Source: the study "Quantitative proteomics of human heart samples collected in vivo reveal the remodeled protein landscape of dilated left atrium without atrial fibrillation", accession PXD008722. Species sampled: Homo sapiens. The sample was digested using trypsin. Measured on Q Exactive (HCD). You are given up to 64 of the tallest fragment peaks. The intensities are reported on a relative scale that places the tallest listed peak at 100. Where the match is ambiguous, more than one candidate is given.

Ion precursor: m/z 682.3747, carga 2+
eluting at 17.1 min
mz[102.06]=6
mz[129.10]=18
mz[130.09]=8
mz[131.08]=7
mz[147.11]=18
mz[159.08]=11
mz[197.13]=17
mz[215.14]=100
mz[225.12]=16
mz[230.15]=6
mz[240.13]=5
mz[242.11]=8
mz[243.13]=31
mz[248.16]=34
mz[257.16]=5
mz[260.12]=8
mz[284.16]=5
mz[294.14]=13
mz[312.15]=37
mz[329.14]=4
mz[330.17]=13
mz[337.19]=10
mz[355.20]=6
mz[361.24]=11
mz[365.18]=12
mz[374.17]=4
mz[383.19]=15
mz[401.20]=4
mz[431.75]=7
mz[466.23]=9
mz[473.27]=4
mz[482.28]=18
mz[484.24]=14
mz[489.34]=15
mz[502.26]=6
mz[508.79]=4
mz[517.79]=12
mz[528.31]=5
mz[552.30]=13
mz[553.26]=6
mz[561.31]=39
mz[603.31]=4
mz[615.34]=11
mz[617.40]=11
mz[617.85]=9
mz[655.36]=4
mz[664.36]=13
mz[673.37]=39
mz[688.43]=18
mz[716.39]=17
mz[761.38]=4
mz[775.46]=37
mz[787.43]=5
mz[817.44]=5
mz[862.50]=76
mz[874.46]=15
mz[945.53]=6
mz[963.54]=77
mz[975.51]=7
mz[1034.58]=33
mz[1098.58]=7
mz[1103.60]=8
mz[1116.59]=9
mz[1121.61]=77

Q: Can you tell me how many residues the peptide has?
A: Number of residues: 13.

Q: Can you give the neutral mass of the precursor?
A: 1362.735 Da = 2 × (m/z − 1.00728).

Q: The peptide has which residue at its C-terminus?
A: Lysine, written K.

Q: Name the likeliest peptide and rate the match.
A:
* ELSATSSAQKITK, confident

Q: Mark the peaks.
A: 102.06 a1; 129.10 y1-H2O; 130.09 y1-NH3; 131.08 int(SA-CO); 147.11 y1; 159.08 int(SA); 215.14 a2; 225.12 b2-H2O; 230.15 y2-H2O; 242.11 int(SAT-H2O); 243.13 b2; 248.16 y2; 257.16 int(QK); 260.12 int(SAT); 312.15 b3-H2O; 330.17 b3; 361.24 y3; 374.17 int(SSAQ); 383.19 b4-H2O; 401.20 b4; 431.75 y8++; 473.27 y9-H2O++; 482.28 y9++; 484.24 b5-H2O; 489.34 y4; 508.79 y10-H2O++; 517.79 y10++; 552.30 y11-H2O++; 561.31 y11++; 617.40 y5; 617.85 y12++; 673.37 precursor-H2O++; 688.43 y6; 775.46 y7; 862.50 y8; 945.53 y9-H2O; 963.54 y9; 1034.58 y10; 1098.58 b11-H2O; 1103.60 y11-H2O; 1116.59 b11; 1121.61 y11

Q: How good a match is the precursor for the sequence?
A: Theoretical m/z 682.3750; mass error -0.4 ppm.

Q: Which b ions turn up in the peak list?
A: b2, b3, b4 and b11.

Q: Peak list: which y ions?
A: y1, y2, y3, y4, y5, y6, y7, y8, y9, y10, y11 and y12.